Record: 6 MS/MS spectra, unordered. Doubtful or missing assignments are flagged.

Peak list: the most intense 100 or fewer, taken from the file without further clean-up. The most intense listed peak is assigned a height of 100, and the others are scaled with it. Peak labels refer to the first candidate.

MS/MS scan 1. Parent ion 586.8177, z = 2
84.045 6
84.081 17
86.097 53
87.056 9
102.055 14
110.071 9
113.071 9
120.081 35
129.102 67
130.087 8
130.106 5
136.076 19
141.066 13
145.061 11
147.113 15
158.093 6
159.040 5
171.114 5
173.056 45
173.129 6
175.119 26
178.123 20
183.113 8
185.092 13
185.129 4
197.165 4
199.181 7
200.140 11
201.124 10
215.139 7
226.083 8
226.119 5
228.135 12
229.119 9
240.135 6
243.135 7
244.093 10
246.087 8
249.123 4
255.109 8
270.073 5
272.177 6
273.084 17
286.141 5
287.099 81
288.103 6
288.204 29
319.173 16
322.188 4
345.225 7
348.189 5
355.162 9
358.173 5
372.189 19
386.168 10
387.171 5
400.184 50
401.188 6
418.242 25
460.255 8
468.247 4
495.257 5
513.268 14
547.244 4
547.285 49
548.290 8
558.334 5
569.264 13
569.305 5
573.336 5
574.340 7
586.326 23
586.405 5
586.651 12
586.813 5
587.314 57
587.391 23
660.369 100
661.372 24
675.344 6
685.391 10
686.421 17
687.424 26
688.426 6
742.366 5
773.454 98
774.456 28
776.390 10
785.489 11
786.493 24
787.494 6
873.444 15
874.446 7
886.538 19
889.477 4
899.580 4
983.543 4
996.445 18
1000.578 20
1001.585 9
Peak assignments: y1 = 175.119, y3 = 319.173, y4 = 418.242, y5 = 547.285, y6 = 660.369, y7 = 773.454, y8 = 886.538, y1-NH3 = 158.093, precursor 2+ = 586.813, internal-EVG = 286.141, imm. E-H2O = 84.045, imm. L/I = 86.097, imm. E = 102.055, y5 13C = 548.290, y6 13C = 661.372, y7 13C = 774.456
ID: (ac)-EN(deam)LLIEVGSR
How sure: highly likely
Elemental formula: C50H85N13O19
Intensity explained: 31%
Neutral mass: 1171.621 Da

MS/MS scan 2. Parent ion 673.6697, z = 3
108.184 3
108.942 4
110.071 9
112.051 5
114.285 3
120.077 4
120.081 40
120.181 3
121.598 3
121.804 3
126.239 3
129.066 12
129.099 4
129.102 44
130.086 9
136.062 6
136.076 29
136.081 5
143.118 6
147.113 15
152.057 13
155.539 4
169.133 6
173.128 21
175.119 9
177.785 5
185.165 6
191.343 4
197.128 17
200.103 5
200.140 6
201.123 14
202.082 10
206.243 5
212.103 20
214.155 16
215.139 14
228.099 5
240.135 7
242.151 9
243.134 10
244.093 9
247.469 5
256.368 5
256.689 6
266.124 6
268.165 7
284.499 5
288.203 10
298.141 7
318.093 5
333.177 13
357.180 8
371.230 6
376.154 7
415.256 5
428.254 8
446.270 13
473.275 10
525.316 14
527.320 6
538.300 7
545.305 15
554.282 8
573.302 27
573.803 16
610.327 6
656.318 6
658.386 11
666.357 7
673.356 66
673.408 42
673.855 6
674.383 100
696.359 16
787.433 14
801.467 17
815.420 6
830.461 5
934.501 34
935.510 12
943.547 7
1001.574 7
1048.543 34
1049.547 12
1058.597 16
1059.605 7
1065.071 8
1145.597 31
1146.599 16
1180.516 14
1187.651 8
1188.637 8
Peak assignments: none made
ID: no peptide assigned
Neutral mass: 2017.987 Da

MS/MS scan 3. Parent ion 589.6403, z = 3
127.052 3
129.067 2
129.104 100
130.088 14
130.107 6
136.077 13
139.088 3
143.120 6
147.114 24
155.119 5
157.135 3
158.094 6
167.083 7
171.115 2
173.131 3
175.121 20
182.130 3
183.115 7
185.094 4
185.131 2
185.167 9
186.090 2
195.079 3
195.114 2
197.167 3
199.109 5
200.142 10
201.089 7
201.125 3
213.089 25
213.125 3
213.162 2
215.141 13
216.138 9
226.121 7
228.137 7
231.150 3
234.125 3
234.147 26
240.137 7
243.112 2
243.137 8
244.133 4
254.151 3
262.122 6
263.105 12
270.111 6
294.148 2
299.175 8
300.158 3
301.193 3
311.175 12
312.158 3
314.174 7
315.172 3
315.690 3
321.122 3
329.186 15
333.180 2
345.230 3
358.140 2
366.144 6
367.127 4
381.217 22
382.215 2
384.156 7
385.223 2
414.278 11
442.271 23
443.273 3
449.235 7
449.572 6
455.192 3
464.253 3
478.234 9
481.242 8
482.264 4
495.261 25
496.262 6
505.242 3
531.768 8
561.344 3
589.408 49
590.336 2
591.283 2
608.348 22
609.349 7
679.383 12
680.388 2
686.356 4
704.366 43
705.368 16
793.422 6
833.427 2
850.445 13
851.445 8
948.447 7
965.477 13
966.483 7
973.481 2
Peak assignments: y1 = 147.114, y2 = 234.147, y3 = 381.217, y4 = 495.261, y5 = 608.348, y6 = 679.383, y7 = 793.422, y8 = 850.445, y9 = 965.477, y10 2+ = 531.768, b2 = 200.142, b3 = 329.186, b4 = 442.271, b6 = 704.366, b9 = 973.481, y1-H2O = 129.104, y1-NH3 = 130.088, y2-H2O = 216.138, y4-NH3 = 478.234, y8-NH3 = 833.427, y9-NH3 = 948.447, b2-H2O = 182.130, b2-NH3 = 183.115, b3-H2O = 311.175, b3-NH3 = 312.158, b4-NH3 2+ = 213.125, b6-H2O = 686.356, a3 = 301.193, a4 = 414.278, internal-AL-CO = 157.135, internal-NA-CO = 158.094, internal-DP-CO = 185.094, internal-AL = 185.131, internal-NA = 186.090, internal-AE = 201.089, internal-DP = 213.089, internal-EI-CO = 215.141, internal-LN = 228.137, internal-NF-CO = 234.125, internal-GNA = 243.112, internal-EI = 243.137, internal-NF = 262.122, internal-FD = 263.105, internal-PN(deam)G = 270.111, internal-NAL = 299.175, internal-AEI = 314.174, internal-N(deam)GNA = 358.140, internal-PN(deam)GN = 384.156, internal-PN(deam)GNA = 455.192, internal-EIFD = 505.242, y1-H2O 13C = 130.107, internal-AEI 13C = 315.172, y3 13C = 382.215, b4 13C = 443.273, y4 13C = 496.262, y5 13C = 609.349, y6 13C = 680.388, b6 13C = 705.368, y8 13C = 851.445, y9 13C = 966.483
ID: KAEIFDPN(deam)GNALNFSK selected as M+1
How sure: almost certain
Elemental formula: C79H120N20O26
Intensity explained: 74%
Neutral mass: 1765.899 Da (M+1 peak)

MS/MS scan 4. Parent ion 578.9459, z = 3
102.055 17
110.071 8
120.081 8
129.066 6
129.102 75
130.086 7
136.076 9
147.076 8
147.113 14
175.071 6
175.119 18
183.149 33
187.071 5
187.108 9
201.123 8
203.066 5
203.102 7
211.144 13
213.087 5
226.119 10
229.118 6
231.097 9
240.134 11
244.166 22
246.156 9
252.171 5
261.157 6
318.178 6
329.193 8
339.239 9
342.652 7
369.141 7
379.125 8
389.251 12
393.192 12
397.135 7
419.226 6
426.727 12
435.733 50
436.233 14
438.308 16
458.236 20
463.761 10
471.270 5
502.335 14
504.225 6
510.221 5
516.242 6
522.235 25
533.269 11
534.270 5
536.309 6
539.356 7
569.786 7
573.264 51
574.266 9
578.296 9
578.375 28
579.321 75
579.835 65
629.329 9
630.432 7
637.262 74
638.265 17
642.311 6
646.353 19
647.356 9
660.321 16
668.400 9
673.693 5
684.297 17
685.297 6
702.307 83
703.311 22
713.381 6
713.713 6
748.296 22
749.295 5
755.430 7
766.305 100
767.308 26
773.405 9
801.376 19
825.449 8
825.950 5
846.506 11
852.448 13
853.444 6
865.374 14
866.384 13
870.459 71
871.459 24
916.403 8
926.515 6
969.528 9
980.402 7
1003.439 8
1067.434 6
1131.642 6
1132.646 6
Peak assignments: y1 = 175.119, y2 = 246.156, y3 = 393.192, y4 = 522.235, y5 = 637.262, y6 = 766.305, y7 = 865.374, y8 = 980.402, y9 = 1067.434, b2 = 211.144, b3 = 339.239, b4 = 438.308, b5 = 539.356, b6 = 668.400, b7 = 755.430, b8 = 870.459, b8 2+ = 435.733, b9 = 969.528, y3-CH4SO = 329.193, y4-CH4SO = 458.236, y4-H2O = 504.225, y5-CH4SO = 573.264, y6-CH4SO = 702.307, y6-H2O = 748.296, y7-CH4SO = 801.376, y8-CH4SO = 916.403, y9-CH4SO = 1003.439, b8-H2O = 852.448, b8-H2O 2+ = 426.727, a2 = 183.149, internal-SD-CO = 175.071, internal-VT = 201.123, internal-SD = 203.066, internal-TE-CO = 203.102, internal-TE-H2O = 213.087, internal-VE = 229.118, internal-TE = 231.097, imm. E = 102.055, b8 2+ 13C = 436.233, y5-CH4SO 13C = 574.266, y5 13C = 638.265, y6-CH4SO 13C = 703.311, y6-H2O 13C = 749.295, y6 13C = 767.308, b8-H2O 13C = 853.444, y7 13C = 866.384, b8 13C = 871.459
ID: PIKVTESDVEDEM(ox)AR
How sure: almost certain
Elemental formula: C71H119N19O29S
Intensity explained: 59%
Neutral mass: 1733.816 Da

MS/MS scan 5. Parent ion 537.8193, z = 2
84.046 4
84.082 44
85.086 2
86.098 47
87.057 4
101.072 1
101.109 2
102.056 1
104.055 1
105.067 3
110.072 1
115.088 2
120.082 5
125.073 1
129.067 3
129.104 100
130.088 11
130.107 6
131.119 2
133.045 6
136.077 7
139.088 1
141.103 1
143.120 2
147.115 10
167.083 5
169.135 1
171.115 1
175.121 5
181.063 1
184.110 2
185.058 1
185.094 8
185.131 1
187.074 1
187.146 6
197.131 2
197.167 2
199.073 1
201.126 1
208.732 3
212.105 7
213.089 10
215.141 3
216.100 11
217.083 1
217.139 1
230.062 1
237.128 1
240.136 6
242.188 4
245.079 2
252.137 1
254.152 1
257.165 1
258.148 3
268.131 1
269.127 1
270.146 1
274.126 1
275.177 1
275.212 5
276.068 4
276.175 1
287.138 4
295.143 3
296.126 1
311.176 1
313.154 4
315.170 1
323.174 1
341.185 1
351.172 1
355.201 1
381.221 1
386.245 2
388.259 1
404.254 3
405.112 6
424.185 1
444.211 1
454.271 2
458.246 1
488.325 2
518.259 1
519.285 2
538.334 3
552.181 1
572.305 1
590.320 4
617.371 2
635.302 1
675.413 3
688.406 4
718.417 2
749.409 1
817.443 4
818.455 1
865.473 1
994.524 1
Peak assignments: y1 = 147.115, y5 = 590.320, y6 = 718.417, b2 = 242.188, y1-H2O = 129.104, y1-NH3 = 130.088, y4-NH3 = 458.246, y5-H2O = 572.305, y5-NH3 2+ = 287.138, a1 = 101.109, internal-DNTI = 444.211, imm. K-NH3 = 84.082, imm. L/I = 86.098, imm. N = 87.057, imm. K-NH3 13C = 85.086, y1-H2O 13C = 130.107
ID: KLN(deam)KDNTIK
How sure: about even
Could also be: KLNKDNTIK selected as M+1 (about even)
Neutral mass: 1073.624 Da

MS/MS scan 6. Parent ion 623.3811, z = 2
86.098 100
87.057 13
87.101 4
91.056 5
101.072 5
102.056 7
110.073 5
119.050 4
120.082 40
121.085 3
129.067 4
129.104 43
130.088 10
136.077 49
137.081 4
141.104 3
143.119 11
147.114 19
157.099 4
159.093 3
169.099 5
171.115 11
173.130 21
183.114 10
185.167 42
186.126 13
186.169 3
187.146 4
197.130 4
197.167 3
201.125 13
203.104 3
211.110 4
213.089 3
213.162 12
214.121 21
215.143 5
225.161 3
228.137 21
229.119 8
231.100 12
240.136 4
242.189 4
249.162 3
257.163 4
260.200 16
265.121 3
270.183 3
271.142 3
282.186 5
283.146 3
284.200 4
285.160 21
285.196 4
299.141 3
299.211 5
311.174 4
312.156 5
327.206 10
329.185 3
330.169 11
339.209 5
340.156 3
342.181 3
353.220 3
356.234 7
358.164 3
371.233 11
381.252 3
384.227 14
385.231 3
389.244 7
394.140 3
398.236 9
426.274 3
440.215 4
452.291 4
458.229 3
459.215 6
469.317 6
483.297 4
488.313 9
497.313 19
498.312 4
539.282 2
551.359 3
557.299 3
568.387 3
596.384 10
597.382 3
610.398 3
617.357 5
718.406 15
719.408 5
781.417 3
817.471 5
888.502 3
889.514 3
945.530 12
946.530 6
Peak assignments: none made
ID: no reliable match
Neutral mass: 1244.748 Da

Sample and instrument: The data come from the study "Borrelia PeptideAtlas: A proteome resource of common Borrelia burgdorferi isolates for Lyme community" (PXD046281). In terms of species, the sample is from Borreliella burgdorferi. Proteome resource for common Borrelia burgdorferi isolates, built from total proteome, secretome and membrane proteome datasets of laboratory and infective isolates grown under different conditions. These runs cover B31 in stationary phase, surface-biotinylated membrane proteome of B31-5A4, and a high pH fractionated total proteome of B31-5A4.